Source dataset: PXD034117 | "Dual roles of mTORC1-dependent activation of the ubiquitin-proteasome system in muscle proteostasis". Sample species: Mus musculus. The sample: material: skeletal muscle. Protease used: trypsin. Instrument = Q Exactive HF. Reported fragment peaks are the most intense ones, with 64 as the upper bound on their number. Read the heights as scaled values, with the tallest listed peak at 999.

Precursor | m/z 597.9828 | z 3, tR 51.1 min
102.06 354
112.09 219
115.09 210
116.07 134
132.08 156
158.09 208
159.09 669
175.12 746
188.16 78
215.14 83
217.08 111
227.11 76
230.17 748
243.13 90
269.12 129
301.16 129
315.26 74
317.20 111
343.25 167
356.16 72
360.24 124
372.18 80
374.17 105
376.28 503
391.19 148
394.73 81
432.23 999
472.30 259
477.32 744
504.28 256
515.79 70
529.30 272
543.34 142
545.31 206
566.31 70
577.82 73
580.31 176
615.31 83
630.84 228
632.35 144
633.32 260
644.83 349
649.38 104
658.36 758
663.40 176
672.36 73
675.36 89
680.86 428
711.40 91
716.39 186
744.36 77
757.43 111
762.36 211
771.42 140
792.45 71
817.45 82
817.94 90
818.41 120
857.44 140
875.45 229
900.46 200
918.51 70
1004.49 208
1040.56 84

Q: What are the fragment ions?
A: {"175.12": "y1", "391.19": "y3", "504.28": "y4", "633.32": "y5", "762.36": "y6", "875.45": "y7", "1004.49": "y8", "680.86": "y11^2", "317.20": "b1", "432.23": "b2", "545.31": "b3", "632.35": "b4", "394.73": "b5^2", "515.79": "b7^2", "580.31": "b8^2", "644.83": "b9^2", "158.09": "y1-17", "374.17": "y3-17", "615.31": "y5-18", "744.36": "y6-18", "857.44": "y7-18", "771.42": "b5-17", "900.46": "b6-17", "215.14": "int(EL-28)", "217.08": "int(SE)", "243.13": "int(EL)", "372.18": "int(ELE)", "102.06": "immonium E", "112.09": "immonium R-17", "230.17": "intact tag"}

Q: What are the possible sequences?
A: [+229.1629]-SDLSRELEEISER
Match confidence: 0.99